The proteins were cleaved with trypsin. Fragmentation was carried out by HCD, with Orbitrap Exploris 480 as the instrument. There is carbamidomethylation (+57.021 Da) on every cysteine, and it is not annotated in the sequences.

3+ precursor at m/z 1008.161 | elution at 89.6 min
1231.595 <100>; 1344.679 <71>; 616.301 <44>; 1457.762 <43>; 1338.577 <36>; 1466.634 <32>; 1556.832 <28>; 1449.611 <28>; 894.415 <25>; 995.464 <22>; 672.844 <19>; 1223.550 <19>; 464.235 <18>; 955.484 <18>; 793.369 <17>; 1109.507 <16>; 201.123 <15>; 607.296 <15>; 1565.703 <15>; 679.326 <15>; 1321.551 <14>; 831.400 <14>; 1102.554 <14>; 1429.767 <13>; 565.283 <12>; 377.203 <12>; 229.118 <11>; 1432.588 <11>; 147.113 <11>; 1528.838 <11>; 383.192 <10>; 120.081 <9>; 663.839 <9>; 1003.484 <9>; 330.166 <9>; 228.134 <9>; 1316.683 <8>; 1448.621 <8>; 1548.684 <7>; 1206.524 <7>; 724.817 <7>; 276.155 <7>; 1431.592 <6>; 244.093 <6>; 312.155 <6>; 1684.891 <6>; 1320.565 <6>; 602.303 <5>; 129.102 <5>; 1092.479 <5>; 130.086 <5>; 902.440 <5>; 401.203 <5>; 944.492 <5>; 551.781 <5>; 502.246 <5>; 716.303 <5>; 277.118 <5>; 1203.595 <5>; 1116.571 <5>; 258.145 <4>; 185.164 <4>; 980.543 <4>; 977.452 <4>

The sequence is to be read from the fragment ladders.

The precursor appears at m/z 1008.161 with charge 3+; its neutral mass is 3021.461 Da.

Reading from the C-terminal end, the y series starts at water plus a proton (19.018):
y1 147.113: +128.095 = K
y2 276.155: +129.042 = E
y3 377.203: +101.048 = T
y4 464.235: +87.032 = S
y5 565.283: +101.048 = T
y6 679.326: +114.043 = N
y7 793.369: +114.043 = N
y8 894.415: +101.046 = T
y9 995.464: +101.049 = T
y10 1109.507: +114.043 = N
y11 1223.550: +114.043 = N
y12 1338.577: +115.027 = D
y13 1466.634: +128.057 = Q
y14 1565.703: +99.069 = V
Spacing between the final y ion and MH+: 1456.77 = a gap, left open

Stepping through the b ions from the N-terminus, beginning from a proton (1.007):
b2 229.118: +228.111 = perhaps D + L/I, or E + V, or M + P (order unknown)
b3 330.166: +101.048 = T
b4 401.203: +71.037 = A
b 955.484: +554.281 = a gap, left open
b 1102.554: +147.070 = F
b 1231.595: +129.041 = E
b 1344.679: +113.084 = L/I
b 1457.762: +113.083 = L/I
b 1556.832: +99.070 = V
b 1684.891: +128.059 = Q

Partial sequence: [gap 228.111]TA[gap 554.281]FELLVQDNNTTNNTSTEK. L is written for L/I.

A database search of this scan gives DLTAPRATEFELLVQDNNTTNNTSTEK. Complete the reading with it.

DL accounts for the 228.111 gap (calc. 228.111).
PRATE accounts for the 554.281 gap (calc. 554.281).
Peptide mass: 3021.453 Da (calculated).

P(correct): 0.99
Peaks accounted for: {"b11": 1231.595, "b12": 1344.679, "b11++": 616.301, "b13": 1457.762, "y12": 1338.577, "y13": 1466.634, "b14": 1556.832, "y13-NH3": 1449.611, "y8": 894.415, "y9": 995.464, "b12++": 672.844, "y11": 1223.550, "y4": 464.235, "b9": 955.484, "y7": 793.369, "y10": 1109.507, "a2": 201.123, "b11-H2O++": 607.296, "y14": 1565.703, "y6": 679.326, "y12-NH3": 1321.551, "b10": 1102.554, "a13": 1429.767, "y5": 565.283, "y3": 377.203, "b2": 229.118, "y1": 147.113, "a14": 1528.838, "b4-H2O": 383.192, "Imm-F": 120.081, "b12-H2O++": 663.839, "b3": 330.166, "int(VQ)": 228.134, "a12": 1316.683, "y13-H2O": 1448.621, "y14-NH3": 1548.684, "y11-NH3": 1206.524, "y13-H2O++": 724.817, "y2": 276.155, "int(QD)": 244.093, "b3-H2O": 312.155, "b15": 1684.891, "y12-H2O": 1320.565, "y1-H2O": 129.102, "y10-NH3": 1092.479, "y1-NH3": 130.086, "b4": 401.203, "b10++": 551.781, "int(EF)": 277.118, "a11": 1203.595, "y2-H2O": 258.145, "y9-H2O": 977.452}